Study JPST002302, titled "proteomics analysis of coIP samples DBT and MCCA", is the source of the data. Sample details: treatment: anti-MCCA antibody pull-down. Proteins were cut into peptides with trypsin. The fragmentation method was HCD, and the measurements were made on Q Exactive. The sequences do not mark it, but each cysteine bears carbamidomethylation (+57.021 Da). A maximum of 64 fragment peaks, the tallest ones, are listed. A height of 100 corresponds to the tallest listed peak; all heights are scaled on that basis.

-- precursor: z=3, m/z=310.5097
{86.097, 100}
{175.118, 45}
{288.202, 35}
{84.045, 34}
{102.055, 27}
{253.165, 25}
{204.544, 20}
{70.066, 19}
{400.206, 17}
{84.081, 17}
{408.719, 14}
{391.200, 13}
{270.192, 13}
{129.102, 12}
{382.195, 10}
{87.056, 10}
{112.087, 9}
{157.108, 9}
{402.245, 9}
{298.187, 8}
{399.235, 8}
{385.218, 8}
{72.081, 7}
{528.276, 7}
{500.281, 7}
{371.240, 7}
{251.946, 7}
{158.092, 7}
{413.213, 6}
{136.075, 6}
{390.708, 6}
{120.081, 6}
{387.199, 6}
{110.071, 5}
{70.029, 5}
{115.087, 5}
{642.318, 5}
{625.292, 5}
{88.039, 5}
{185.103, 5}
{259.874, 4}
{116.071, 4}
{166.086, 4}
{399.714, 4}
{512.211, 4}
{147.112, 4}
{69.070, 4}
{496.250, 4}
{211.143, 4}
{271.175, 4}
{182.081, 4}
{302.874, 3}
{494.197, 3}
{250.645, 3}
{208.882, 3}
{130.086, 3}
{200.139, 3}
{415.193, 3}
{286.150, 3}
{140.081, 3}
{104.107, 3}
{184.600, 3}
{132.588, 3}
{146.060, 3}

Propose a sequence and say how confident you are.
LREENIR
Probability correct: 0.98
Other possibilities: nothing close

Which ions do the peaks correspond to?
m/z 84.05: Imm-E-18
m/z 86.10: Imm-L/I
m/z 87.06: Imm-N
m/z 102.06: Imm-E
m/z 112.09: Imm-R-17
m/z 157.11: y1-18
m/z 158.09: y1-17
m/z 175.12: y1
m/z 253.17: b2-17
m/z 270.19: b2
m/z 271.18: y2-17
m/z 286.15: int RE
m/z 288.20: y2
m/z 371.24: a3
m/z 385.22: y3-17
m/z 399.24: b3
m/z 399.71: y6-18(2+)
m/z 400.21: y6-17(2+)
m/z 402.25: y3
m/z 408.72: y6(2+)
m/z 415.19: int REE
m/z 500.28: a4
m/z 528.28: b4
m/z 625.29: b5-17
m/z 642.32: b5

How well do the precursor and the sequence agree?
Theoretical m/z = 310.5103, thus error = -1.9 ppm.

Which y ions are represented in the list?
y1, y2, y3 and y6.